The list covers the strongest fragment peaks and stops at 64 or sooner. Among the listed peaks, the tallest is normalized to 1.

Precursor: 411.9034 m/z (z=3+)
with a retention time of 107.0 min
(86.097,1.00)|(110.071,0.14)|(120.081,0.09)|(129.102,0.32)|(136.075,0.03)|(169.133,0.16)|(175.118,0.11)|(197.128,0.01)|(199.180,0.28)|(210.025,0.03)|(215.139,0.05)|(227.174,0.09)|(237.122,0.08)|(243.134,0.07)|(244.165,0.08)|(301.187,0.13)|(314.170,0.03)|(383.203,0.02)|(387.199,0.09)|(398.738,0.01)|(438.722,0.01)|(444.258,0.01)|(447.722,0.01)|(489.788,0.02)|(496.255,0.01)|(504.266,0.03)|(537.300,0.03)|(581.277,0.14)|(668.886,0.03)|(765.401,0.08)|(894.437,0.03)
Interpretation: ILIEAIGHPDR
Confidence: almost certain, 99%
Modifications: none
Monoisotopic mass: 1232.6877 Da
Share of listed intensity explained: 67%
Bonds covered: 6 of 10
Ions assigned: 175.118 y1 +R | 387.199 y3 +PD | 581.277 y5 +GH | 765.401 y7 +AI | 383.203 y7++ | 894.437 y8 +E | 447.722 y8++ | 504.266 y9++ +I | 227.174 b2 +IL | 438.722 y8-H2O++ | 199.180 a2 | 215.139 internal IE-CO | 243.134 internal IE | 314.170 internal IEA | 86.097 L/I immonium | 110.071 H immonium

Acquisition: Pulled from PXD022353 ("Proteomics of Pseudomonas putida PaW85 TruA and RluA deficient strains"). The biological material was derived from Pseudomonas putida KT2440. Experimental condition: strain: PaW85 (KT2440 isogenic); material: whole cells; genotype: wild type; medium: M9 glucose + casamino acids; time: mid-log phase. Proteins were proteolysed with trypsin. For these measurements the instrument was LTQ Orbitrap XL.